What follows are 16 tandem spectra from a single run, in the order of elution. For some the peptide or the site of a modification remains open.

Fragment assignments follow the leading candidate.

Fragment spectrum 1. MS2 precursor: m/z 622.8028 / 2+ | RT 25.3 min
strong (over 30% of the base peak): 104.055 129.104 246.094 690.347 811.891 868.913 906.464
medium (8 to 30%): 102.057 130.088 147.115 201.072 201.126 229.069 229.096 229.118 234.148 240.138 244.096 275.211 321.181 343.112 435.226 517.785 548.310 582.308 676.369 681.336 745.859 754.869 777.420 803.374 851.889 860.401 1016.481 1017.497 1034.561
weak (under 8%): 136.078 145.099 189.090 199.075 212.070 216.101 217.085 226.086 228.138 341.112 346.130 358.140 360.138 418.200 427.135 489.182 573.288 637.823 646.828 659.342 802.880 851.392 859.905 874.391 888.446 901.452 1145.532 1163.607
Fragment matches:
147.115  y1 +K
275.211  y2 +K
901.452  y7
1016.481  y8 +D
1145.532  y9 +E
129.104  y1-H2O
130.088  y1-NH3
201.126  a2
102.057  imm. E
136.078  imm. Y
Top candidate: VEDNYYADKK
Probability: 90%
Competing matches: none found
Backbone bonds with an ion: 5 of 9 | Protein match: Septation ring formation regulator EzrA (ezrA, A0AAW9JUH8)

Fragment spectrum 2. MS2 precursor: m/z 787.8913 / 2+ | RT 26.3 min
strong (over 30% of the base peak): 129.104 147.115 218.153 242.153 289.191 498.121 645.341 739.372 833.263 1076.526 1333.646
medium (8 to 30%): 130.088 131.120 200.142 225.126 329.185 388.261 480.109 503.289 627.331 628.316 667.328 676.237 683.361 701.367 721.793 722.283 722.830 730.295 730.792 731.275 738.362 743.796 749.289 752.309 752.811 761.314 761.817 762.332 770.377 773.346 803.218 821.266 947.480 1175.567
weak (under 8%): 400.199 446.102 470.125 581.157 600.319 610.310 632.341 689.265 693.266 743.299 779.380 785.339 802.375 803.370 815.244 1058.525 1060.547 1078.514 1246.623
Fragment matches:
147.115  y1 +K
1060.547  y9
1175.567  y10 +D
1246.623  y11 +A
1333.646  y12 +S
667.328  y12(2+)
242.153  b2 +LQ
329.185  b3 +S
129.104  y1-H2O
130.088  y1-NH3
722.830  y13-NH3(2+)
225.126  b2-NH3
779.380  prec-NH3(2+)
Top candidate: LQSADNDNLEEAKK
Probability: 90%
Competing matches: none found
Backbone bonds with an ion: 5 of 13 | Protein match: 3D domain-containing protein (RAK27_02780, A0AAW9JVB1)

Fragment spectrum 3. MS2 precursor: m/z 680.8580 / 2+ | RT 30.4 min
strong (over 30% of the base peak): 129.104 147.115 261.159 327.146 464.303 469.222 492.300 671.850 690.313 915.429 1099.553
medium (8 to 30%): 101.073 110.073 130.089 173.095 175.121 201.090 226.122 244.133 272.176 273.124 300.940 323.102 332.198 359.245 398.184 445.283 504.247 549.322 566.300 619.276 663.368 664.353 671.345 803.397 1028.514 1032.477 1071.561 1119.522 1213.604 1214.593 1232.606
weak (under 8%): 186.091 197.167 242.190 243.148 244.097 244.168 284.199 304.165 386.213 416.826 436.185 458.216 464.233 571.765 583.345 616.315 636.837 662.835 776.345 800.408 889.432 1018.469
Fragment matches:
175.121  y1 +R
272.176  y2 +P
616.315  y5 +NTE
776.345  y6 +C(cam)
889.432  y7 +L
1018.469  y8 +E
1119.522  y9 +T
1232.606  y10 +I
242.190  b2 +KI
1214.593  y10-H2O
671.850  prec-H2O(2+)
Top candidate: KITELC(cam)NTEPR
Probability: 90%
Competing matches: none found
Backbone bonds with an ion: 8 of 10 | Protein match: GH92 family glycosyl hydrolase (RAK27_10310, A0AAW9JQT4)
Looks chimeric with: SGQELREDLANK, charge 2, m/z 680.35; its peaks: y1 147.115, y2 261.159, b3 273.124, y3 332.198, y4 445.283, b8 915.429, b9 1028.514, b10 1099.553, b11 1213.604

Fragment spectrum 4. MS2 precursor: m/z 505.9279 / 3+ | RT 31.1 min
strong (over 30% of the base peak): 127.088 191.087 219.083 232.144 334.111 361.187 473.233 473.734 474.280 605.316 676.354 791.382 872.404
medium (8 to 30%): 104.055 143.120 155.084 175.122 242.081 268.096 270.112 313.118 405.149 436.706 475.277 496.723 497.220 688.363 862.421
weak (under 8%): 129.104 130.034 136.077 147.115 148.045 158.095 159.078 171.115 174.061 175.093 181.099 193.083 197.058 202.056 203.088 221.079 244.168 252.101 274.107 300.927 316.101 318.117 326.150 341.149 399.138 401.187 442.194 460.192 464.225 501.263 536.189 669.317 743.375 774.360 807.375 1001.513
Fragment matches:
147.115  y1 +K
791.382  y7
1001.513  y9 +PI
501.263  y9(2+)
171.115  b2 +AV
129.104  y1-H2O
774.360  y7-NH3
143.120  a2
136.077  imm. Y
Top candidate: AVASDAPIYHASGEK
Probability: 80%
Competing matches: another sequence or form (confidence 20%)
Looks chimeric with: MADAM(ox)IEGR, charge 2, m/z 505.23; its peaks: y1 175.122, b2 203.088, y2 232.144, b3 318.117, y3 361.187, b5 536.189, y7 807.375

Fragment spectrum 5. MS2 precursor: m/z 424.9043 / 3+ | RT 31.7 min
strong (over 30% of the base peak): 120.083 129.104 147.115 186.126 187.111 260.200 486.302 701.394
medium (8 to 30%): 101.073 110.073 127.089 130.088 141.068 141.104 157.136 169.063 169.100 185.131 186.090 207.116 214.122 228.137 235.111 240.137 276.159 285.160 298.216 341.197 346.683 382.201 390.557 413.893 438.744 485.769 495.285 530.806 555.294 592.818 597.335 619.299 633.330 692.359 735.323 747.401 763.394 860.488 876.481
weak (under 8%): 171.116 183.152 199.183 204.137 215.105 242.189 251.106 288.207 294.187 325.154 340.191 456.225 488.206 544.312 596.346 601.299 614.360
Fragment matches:
147.115  y1 +K
260.200  y2 +L
619.299  y5 +DED
747.401  y6 +K
860.488  y7 +I
544.312  y9(2+) +VQ
186.090  b2 +AN
285.160  b3 +V
129.104  y1-H2O
130.088  y1-NH3
242.189  y2-H2O
485.769  y8-H2O(2+)
592.818  y10-NH3(2+)
169.063  b2-NH3
101.073  imm. Q
Top candidate: ANVQIKDEDLK
Probability: 99%
Competing matches: none found
Backbone bonds with an ion: 7 of 10 | Protein match: Foldase protein PrsA (prsA, A0AAW9K2S6)
Looks chimeric with: NVAIIAHVDHGK, charge 3, m/z 425.25; its peaks: y2 204.137, b2 214.122, y3 341.197, y4 456.225, y5 555.294, y6 692.359, y7 763.394, y8 876.481

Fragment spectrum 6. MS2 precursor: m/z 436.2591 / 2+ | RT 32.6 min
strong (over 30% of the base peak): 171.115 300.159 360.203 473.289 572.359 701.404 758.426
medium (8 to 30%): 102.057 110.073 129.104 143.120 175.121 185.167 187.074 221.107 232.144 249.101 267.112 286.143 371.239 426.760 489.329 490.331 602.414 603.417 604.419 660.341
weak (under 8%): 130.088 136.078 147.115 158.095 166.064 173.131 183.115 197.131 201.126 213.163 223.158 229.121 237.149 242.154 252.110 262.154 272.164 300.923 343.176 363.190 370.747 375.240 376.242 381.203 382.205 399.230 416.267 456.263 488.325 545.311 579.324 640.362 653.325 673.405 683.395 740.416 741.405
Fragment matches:
175.121  y1 +R
232.144  y2 +G
360.203  y3 +Q
473.289  y4 +I
237.149  y4(2+)
572.359  y5 +V
701.404  y6 +E
758.426  y7 +G
171.115  b2 +LG
300.159  b3 +E
399.230  b4 +V
158.095  y1-NH3
343.176  y3-NH3
456.263  y4-NH3
683.395  y6-H2O
740.416  y7-H2O
741.405  y7-NH3
143.120  a2
272.164  a3
185.167  int VI-CO
187.074  int GE
201.126  int EV-CO
213.163  int VI
229.121  int EV
242.154  int IQ
286.143  int GEV
102.057  imm. E
Top candidate: LGEVIQGR
Probability: 99%
Competing matches: none found
Backbone bonds with an ion: 7 of 7 | Protein match: S1-like domain-containing RNA-binding protein (RAK27_17415, A0AAW9K9F3)

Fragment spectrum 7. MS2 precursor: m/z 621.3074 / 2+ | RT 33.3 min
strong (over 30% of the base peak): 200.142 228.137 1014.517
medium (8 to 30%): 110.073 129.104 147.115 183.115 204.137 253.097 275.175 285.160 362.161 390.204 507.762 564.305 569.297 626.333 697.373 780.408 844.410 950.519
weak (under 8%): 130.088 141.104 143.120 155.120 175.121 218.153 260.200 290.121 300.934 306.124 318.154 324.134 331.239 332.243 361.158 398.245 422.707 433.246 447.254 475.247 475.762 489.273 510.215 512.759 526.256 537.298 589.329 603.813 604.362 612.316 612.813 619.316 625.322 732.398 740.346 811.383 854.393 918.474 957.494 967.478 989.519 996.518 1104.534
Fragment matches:
147.115  y1 +K
218.153  y2 +A
433.246  y4 +TN
619.316  y6 +AD
732.398  y7 +I
918.474  y8 +W
989.519  y9 +A
253.097  b2 +HD
324.134  b3 +A
510.215  b4 +W
129.104  y1-H2O
130.088  y1-NH3
200.142  y2-H2O
306.124  b3-H2O
110.073  imm. H
Top candidate: HDAWIADTNAK
Probability: 99%
Competing matches: none found
Backbone bonds with an ion: 7 of 10 | Protein match: ABC-F family ATP-binding cassette domain-containing protein (RAK27_17765, A0AAW9KBI4)
Looks chimeric with: NIGIM(ox)AHVDAGK, charge 2, m/z 621.33; its peaks: y2 204.137, b2 228.137, y3 275.175, b3 285.160, y4 390.204, b4 398.245, y5 489.273, y6 626.333, y7 697.373, y8 844.410, y9 957.494, b9 967.478, y10 1014.517

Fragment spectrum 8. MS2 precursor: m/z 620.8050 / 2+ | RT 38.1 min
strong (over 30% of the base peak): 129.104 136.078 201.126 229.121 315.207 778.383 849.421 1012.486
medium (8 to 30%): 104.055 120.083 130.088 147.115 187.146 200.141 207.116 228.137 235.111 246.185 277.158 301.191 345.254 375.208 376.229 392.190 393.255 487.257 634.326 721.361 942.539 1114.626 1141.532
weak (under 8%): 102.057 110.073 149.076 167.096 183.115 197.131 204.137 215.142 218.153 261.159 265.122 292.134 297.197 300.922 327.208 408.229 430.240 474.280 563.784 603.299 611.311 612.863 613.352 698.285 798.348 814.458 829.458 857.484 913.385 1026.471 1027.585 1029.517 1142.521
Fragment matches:
147.115  y1 +K
218.153  y2 +A
315.207  y3 +P
430.240  y4 +D
487.257  y5 +G
634.326  y6 +F
721.361  y7 +S
778.383  y8 +G
849.421  y9 +A
1012.486  y10 +Y
1141.532  y11 +E
229.121  b2 +VE
392.190  b3 +Y
129.104  y1-H2O
130.088  y1-NH3
200.141  y2-H2O
297.197  y3-H2O
201.126  a2
207.116  int YA-CO
235.111  int YA
292.134  int YAG
102.057  imm. E
120.083  imm. F
136.078  imm. Y
Top candidate: VEYAGSFGDPAK
Probability: 99%
Competing matches: none found
Backbone bonds with an ion: 11 of 11 | Protein match: BMP family protein (RAK27_06530, A0AAW9JUP6)

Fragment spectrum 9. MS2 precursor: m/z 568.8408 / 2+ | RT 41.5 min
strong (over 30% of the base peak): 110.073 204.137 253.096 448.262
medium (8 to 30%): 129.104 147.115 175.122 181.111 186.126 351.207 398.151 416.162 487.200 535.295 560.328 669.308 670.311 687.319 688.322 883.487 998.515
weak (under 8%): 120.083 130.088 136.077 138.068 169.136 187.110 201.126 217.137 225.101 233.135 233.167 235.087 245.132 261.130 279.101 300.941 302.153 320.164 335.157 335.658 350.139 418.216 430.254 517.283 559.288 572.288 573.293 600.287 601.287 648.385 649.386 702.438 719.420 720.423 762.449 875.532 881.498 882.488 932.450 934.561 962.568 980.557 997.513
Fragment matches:
175.122  y1 +R
881.498  y7
980.557  y8 +V
702.438  b6
418.216  y3-NH3
560.328  prec-NH3(2+)
136.077  imm. Y
Top candidate: RVLGLYPYR
Probability: 90%
Competing matches: none found
Backbone bonds with an ion: 4 of 8 | Protein match: Protein translocase subunit SecA (secA, A0AAW9JZ44)

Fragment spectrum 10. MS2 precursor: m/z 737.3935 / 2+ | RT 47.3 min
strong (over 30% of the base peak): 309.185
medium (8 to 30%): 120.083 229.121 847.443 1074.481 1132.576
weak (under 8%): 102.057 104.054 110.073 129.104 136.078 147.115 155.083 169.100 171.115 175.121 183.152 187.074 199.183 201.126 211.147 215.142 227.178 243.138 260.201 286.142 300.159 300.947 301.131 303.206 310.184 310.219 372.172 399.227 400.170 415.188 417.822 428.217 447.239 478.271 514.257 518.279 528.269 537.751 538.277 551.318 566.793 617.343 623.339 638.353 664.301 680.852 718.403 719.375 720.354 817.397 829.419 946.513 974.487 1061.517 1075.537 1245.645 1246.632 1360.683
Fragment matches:
147.115  y1 +K
310.184  y2 +Y
447.239  y3 +H
518.279  y4 +A
617.343  y5 +V
718.403  y6 +T
847.443  y7 +E
946.513  y8 +V
1075.537  y9 +E
538.277  y9(2+)
1132.576  y10 +G
566.793  y10(2+)
1245.645  y11 +I
623.339  y11(2+)
1360.683  y12 +D
680.852  y12(2+)
229.121  b2 +ID
399.227  b4 +IG
528.269  b5 +E
129.104  y1-H2O
829.419  y7-H2O
201.126  a2
286.142  int DIG
300.159  int IGE
372.172  int AHY
415.188  int DIGE
102.057  imm. E
110.073  imm. H
136.078  imm. Y
Top candidate: IDIGEVETVAHYK
Probability: 99%
Competing matches: none found
Backbone bonds with an ion: 12 of 12 | Protein match: Acyl-CoA dehydratase activase-related protein (RAK27_08975, A0AAW9JT65)

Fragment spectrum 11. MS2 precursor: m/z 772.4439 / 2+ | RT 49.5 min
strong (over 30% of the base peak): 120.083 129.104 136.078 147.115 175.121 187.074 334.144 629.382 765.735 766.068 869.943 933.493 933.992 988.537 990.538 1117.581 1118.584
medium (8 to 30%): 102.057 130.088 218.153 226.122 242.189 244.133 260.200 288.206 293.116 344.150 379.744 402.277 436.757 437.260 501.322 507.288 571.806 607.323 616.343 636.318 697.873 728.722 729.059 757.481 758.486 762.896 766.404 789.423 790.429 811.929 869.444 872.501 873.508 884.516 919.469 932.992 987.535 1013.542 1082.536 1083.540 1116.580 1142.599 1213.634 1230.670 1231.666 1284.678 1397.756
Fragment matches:
147.115  y1 +K
260.200  y2 +L
402.277  y4 +AA
884.516  b7
1013.542  b8 +E
507.288  b8(2+)
1142.599  b9 +E
571.806  b9(2+)
1213.634  b10 +A
607.323  b10(2+)
1284.678  b11 +A
1397.756  b12 +L
129.104  y1-H2O
130.088  y1-NH3
242.189  y2-H2O
102.057  imm. E
Top candidate: RLMQLEIEEAALK
Probability: 90%
Competing matches: none found
Backbone bonds with an ion: 6 of 12

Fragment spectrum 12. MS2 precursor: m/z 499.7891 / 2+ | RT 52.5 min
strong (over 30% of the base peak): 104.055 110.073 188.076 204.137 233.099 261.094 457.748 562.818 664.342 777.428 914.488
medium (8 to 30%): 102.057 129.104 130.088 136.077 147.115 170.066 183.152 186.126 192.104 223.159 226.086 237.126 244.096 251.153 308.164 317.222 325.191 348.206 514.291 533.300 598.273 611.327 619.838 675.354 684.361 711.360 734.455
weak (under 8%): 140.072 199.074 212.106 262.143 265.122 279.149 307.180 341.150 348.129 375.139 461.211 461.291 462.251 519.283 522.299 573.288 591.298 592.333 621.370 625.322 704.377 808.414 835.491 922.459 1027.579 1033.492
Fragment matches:
147.115  y1 +K
262.143  y2 +D
522.299  y4 +FL
621.370  y5 +V
734.455  y6 +I
265.122  b2 +YT
129.104  y1-H2O
130.088  y1-NH3
237.126  a2
136.077  imm. Y
Top candidate: YTIVFLDK
Probability: 90%
Competing matches: none found
Backbone bonds with an ion: 5 of 7 | Protein match: Transcriptional regulator (RAK27_03610, A0AAW9JW60)

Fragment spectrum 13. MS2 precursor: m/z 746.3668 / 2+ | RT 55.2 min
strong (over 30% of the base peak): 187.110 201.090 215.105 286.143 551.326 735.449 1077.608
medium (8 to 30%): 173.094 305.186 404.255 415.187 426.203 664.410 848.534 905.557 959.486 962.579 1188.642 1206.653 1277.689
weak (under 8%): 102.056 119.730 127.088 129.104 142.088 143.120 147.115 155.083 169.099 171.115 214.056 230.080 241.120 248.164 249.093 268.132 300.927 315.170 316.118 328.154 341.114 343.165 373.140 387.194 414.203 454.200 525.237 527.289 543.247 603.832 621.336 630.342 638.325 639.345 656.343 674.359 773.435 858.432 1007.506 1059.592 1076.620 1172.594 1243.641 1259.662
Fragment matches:
858.432  y6
959.486  y7 +T
1172.594  y9 +NV
1243.641  y10 +A
249.093  b2 +TM(ox)
Top candidate: TM(ox)ANVTFQNFFR
Probability: 90%
Competing matches: none found
Backbone bonds with an ion: 4 of 11 | Protein match: Protein translocase subunit SecA (secA, A0AAW9JZ44)
Looks chimeric with: DVAENGGIALFVGTK, charge 2, m/z 745.91; its peaks: y1 147.115, b2 215.105, y2 248.164, b3 286.143, y3 305.186, y4 404.255, b4 415.187, y5 551.326, y6 664.410, y7 735.449, y8 848.534, y9 905.557, y10 962.579, y11 1076.620

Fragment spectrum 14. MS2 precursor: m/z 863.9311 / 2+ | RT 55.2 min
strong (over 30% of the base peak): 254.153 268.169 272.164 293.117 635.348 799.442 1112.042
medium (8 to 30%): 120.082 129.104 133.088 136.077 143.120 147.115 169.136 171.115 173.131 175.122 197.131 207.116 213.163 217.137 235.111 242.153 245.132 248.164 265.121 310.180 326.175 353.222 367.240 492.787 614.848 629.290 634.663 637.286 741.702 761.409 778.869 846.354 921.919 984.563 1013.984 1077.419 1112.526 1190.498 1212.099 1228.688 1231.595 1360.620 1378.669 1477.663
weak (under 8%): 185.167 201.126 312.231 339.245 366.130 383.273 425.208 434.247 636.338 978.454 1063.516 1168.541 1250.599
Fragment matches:
147.115  y1 +K
629.290  y5
1077.419  y9
1190.498  y10 +I
1360.620  y12 +AV
778.869  y14(2+) +PV
171.115  b2 +GI
268.169  b3 +P
367.240  b4 +V
129.104  y1-H2O
143.120  a2
339.245  a4
136.077  imm. Y
Top candidate: GIPVAVIDM(ox)ADYGMMK
Probability: 85%
Competing matches: another sequence or form (confidence 15%)
Backbone bonds with an ion: 7 of 15 | Protein match: PTS sugar transporter subunit IIB (RAK27_14995, A0AAW9JWH6)

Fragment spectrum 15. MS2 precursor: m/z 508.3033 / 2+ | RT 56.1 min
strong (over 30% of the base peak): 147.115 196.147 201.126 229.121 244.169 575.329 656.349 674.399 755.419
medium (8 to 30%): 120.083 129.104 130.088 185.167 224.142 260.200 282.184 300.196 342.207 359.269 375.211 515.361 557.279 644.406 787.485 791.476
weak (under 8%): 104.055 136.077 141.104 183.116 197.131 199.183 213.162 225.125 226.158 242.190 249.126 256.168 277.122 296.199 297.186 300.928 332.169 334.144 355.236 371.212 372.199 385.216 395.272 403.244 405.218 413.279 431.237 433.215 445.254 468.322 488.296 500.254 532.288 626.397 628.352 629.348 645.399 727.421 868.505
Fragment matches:
147.115  y1 +K
244.169  y2 +P
375.211  y3 +M
488.296  y4 +I
575.329  y5 +S
674.399  y6 +V
787.485  y7 +I
229.121  b2 +DL
342.207  b3 +I
129.104  y1-H2O
130.088  y1-NH3
226.158  y2-H2O
201.126  a2
185.167  int IV-CO
213.162  int IV
282.184  int IVS-H2O
300.196  int IVS
332.169  int SIM
413.279  int LIVS
431.237  int VSIM
104.055  imm. M
Top candidate: DLIVSIMPK
Probability: 99%
Competing matches: none found
Backbone bonds with an ion: 7 of 8 | Protein match: LrgB family protein (RAK27_16425, A0AAW9K6J0)

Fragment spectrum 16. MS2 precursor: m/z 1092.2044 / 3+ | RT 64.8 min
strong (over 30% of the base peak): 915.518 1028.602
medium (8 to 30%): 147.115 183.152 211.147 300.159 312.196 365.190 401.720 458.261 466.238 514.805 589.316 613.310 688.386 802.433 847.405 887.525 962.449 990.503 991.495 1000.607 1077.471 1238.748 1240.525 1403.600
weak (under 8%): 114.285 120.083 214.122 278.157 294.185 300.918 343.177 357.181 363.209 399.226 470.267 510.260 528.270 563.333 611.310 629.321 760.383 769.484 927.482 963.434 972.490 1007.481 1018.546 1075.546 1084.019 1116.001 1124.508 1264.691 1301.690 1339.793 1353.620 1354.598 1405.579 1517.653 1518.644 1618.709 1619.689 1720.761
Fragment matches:
147.115  y1 +K
278.157  y2 +M
365.190  y3 +S
466.238  y4 +T
613.310  y5 +F
760.383  y6 +F
962.449  y8 +DS
1077.471  y9 +D
1403.600  y11 +YY
1517.653  y12 +N
1618.709  y13 +T
343.177  b3 +RAD
589.316  b5 +FV
688.386  b6 +V
802.433  b7 +N
401.720  b7(2+)
915.518  b8 +I
458.261  b8(2+)
1028.602  b9 +L
514.805  b9(2+)
563.333  b10(2+) +P
1238.748  b11 +L
1339.793  b12 +T
887.525  a8
1000.607  a9
183.152  int LP-CO
211.147  int LP
214.122  int VN
294.185  int PLT-H2O
312.196  int PLT
399.226  int PLTS
528.270  int PLTSE
629.321  int PLTSET
120.083  imm. F
1518.644  y12 isotope
Top candidate: RADFVVNILPLTSETTNYYDDSFFTSMK
Probability: 99%
Competing matches: none found
Backbone bonds with an ion: 20 of 27 | Protein match: Phosphoglycerate dehydrogenase (RAK27_02710, A0AAW9JXY9)

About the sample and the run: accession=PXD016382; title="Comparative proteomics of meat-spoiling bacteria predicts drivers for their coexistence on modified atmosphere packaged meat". Recorded for this sample: material: bacterial cells; medium: meat simulation medium; time: exponential growth phase. Enzymatic digestion was performed using trypsin. Fragment spectra were generated by HCD and measured on Q Exactive HF-X.